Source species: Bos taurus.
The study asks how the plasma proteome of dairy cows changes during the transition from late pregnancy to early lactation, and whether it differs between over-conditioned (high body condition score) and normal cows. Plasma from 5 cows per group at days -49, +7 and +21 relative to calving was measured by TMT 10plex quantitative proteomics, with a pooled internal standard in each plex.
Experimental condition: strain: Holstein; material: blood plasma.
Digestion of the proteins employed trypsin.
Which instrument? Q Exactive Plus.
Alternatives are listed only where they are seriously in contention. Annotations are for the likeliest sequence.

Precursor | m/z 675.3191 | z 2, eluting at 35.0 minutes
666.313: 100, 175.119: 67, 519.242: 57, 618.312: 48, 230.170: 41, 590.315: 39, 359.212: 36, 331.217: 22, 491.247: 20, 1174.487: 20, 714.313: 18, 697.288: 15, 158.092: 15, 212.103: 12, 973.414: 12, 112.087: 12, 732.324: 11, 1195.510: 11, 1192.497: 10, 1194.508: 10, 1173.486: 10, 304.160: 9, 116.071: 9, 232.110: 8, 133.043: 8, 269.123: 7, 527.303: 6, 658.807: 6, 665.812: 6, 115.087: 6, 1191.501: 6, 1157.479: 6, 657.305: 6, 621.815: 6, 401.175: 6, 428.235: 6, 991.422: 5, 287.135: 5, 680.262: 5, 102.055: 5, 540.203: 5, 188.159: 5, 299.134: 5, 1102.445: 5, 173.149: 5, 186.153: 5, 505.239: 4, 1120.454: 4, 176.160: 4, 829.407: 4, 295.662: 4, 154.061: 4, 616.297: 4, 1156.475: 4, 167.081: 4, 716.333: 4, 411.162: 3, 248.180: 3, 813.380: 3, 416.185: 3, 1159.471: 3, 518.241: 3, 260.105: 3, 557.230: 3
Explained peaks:
175.12 → y1 +R
304.16 → y2 +E
505.24 → y4 +SN
732.32 → y6 +P(ox)N
991.42 → y8 +C(cam)V
359.21 → b1 +(tmt)-E
519.24 → b2 +C(cam)
618.31 → b3 +V
158.09 → y1-NH3
287.14 → y2-NH3
401.18 → y3-NH3
714.31 → y6-H2O
813.38 → y7-H2O
973.41 → y8-H2O
331.22 → a1
491.25 → a2
590.32 → a3
666.31 → prec-H2O++
232.11 → int(C(cam)V-CO)
260.11 → int(C(cam)V)
102.06 → imm. E
112.09 → imm. R-NH3
133.04 → imm. C(cam)
230.17 → cleaved tag
Leading candidate: (tmt)-EC(cam)VP(ox)NSNER
Estimated confidence: 70%
Observed mass: 1348.624 Da